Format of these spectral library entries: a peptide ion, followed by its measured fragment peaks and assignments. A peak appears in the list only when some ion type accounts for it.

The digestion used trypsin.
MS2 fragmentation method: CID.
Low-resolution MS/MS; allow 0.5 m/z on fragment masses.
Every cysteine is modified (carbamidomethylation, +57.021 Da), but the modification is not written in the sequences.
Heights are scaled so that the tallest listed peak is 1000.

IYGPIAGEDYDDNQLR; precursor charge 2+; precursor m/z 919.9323
x = 530.12 RelativeIntensity = 254 ion = y4
x = 615.15 RelativeIntensity = 294 ion = b6
x = 645.12 RelativeIntensity = 222 ion = y5
x = 753.11 RelativeIntensity = 246 ion = y13++
x = 760.10 RelativeIntensity = 190 ion = y6
x = 781.65 RelativeIntensity = 1000 ion = y14++
x = 863.17 RelativeIntensity = 379 ion = y15++
x = 1038.07 RelativeIntensity = 231 ion = y8
x = 1079.26 RelativeIntensity = 362 ion = b10
x = 1080.21 RelativeIntensity = 230 ion = b10 13C
x = 1206.16 RelativeIntensity = 347 ion = y10-H2O
x = 1207.20 RelativeIntensity = 226 ion = y10-H2O 13C
x = 1224.12 RelativeIntensity = 751 ion = y10
x = 1225.16 RelativeIntensity = 727 ion = y10 13C
x = 1295.12 RelativeIntensity = 351 ion = y11
x = 1296.21 RelativeIntensity = 359 ion = y11 13C
Assignment confidence: 99%

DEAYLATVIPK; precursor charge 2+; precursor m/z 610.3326
x = 244.03 RelativeIntensity = 403 ion = y2
x = 244.92 RelativeIntensity = 296 ion = b2
x = 315.99 RelativeIntensity = 187 ion = b3
x = 357.09 RelativeIntensity = 328 ion = y3
x = 479.04 RelativeIntensity = 327 ion = b4
x = 574.08 RelativeIntensity = 220 ion = b5-H2O
x = 592.10 RelativeIntensity = 1000 ion = b5
x = 600.98 RelativeIntensity = 908 ion = parent-H2O++
x = 628.18 RelativeIntensity = 396 ion = y6
x = 663.03 RelativeIntensity = 223 ion = b6
x = 741.23 RelativeIntensity = 381 ion = y7
x = 845.15 RelativeIntensity = 169 ion = b8-H2O
Assignment confidence: 99%

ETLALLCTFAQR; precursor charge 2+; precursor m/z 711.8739
x = 303.10 RelativeIntensity = 185 ion = y2
x = 374.07 RelativeIntensity = 396 ion = y3
x = 510.09 RelativeIntensity = 486 ion = b5-H2O
x = 521.10 RelativeIntensity = 365 ion = y4
x = 522.03 RelativeIntensity = 160 ion = y4 13C
x = 528.05 RelativeIntensity = 146 ion = b5
x = 622.11 RelativeIntensity = 353 ion = y5
x = 623.14 RelativeIntensity = 639 ion = b6-H2O
x = 624.14 RelativeIntensity = 148 ion = b6-H2O 13C
x = 641.22 RelativeIntensity = 408 ion = b6
x = 702.74 RelativeIntensity = 1000 ion = parent-H2O++
x = 782.13 RelativeIntensity = 784 ion = y6
x = 783.24 RelativeIntensity = 480 ion = y6 13C
x = 801.33 RelativeIntensity = 177 ion = b7
x = 895.19 RelativeIntensity = 674 ion = y7
x = 896.15 RelativeIntensity = 355 ion = y7 13C
x = 1008.19 RelativeIntensity = 349 ion = y8
x = 1009.23 RelativeIntensity = 164 ion = y8 13C
Assignment confidence: 99%

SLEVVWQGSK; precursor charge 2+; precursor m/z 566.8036
x = 172.98 RelativeIntensity = 204 ion = a2
x = 201.02 RelativeIntensity = 306 ion = b2
x = 291.01 RelativeIntensity = 309 ion = y3
x = 330.03 RelativeIntensity = 299 ion = b3
x = 419.08 RelativeIntensity = 244 ion = y4
x = 429.03 RelativeIntensity = 541 ion = b4
x = 429.98 RelativeIntensity = 136 ion = b4 13C
x = 466.78 RelativeIntensity = 354 ion = y8++
x = 500.06 RelativeIntensity = 106 ion = a5
x = 528.12 RelativeIntensity = 660 ion = b5
x = 529.09 RelativeIntensity = 203 ion = b5 13C
x = 557.53 RelativeIntensity = 273 ion = parent-H2O++
x = 605.06 RelativeIntensity = 1000 ion = y5
x = 606.07 RelativeIntensity = 424 ion = y5 13C
x = 704.17 RelativeIntensity = 804 ion = y6
x = 705.13 RelativeIntensity = 374 ion = y6 13C
x = 714.17 RelativeIntensity = 227 ion = b6
x = 803.16 RelativeIntensity = 463 ion = y7
x = 804.10 RelativeIntensity = 271 ion = y7 13C
x = 842.13 RelativeIntensity = 202 ion = b7
x = 986.18 RelativeIntensity = 130 ion = b9
Assignment confidence: 99%